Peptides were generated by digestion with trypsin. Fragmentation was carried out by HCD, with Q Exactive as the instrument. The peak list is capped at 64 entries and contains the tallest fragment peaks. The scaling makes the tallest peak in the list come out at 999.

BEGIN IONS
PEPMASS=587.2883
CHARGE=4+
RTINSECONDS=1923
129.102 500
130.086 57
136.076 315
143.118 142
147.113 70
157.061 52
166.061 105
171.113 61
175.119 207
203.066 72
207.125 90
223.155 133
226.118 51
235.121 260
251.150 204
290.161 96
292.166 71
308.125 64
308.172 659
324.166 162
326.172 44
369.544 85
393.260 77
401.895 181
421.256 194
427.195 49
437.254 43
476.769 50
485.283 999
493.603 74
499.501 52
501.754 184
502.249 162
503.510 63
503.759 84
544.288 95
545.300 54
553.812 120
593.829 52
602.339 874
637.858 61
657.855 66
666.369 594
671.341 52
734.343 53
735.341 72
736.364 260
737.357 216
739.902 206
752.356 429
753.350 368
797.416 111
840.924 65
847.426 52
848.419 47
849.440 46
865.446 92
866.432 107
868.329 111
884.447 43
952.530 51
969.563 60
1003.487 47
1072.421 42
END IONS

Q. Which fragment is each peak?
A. 175.119 is y1 +R; 969.563 is y8; 485.283 is y8++; 553.812 is y9++ +H; 369.544 is y9+++; 602.339 is y10++ +P; 401.895 is y10+++; 637.858 is y11++ +A; 666.369 is y12++ +G; 739.902 is y13++ +F; 493.603 is y13+++; 797.416 is y14++ +D; 840.924 is y15++ +S; 884.447 is y16++ +S; 503.510 is y18++++ +KD; 868.329 is b8; 1072.421 is b10 +FG; 952.530 is y8-NH3; 476.769 is y8-NH3++; 545.300 is y9-NH3++; 593.829 is y10-NH3++; 657.855 is y12-NH3++; 308.125 is a3; 203.066 is internal-DS; 207.125 is internal-PH-CO; 226.118 is internal-PQ; 235.121 is internal-PH; 292.166 is internal-YK; 136.076 is imm Y; 503.759 is y18++++ 13C

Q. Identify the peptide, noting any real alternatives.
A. GDYKDSSDFGAPHPQVQSVRR
ID confidence: almost certain, 99%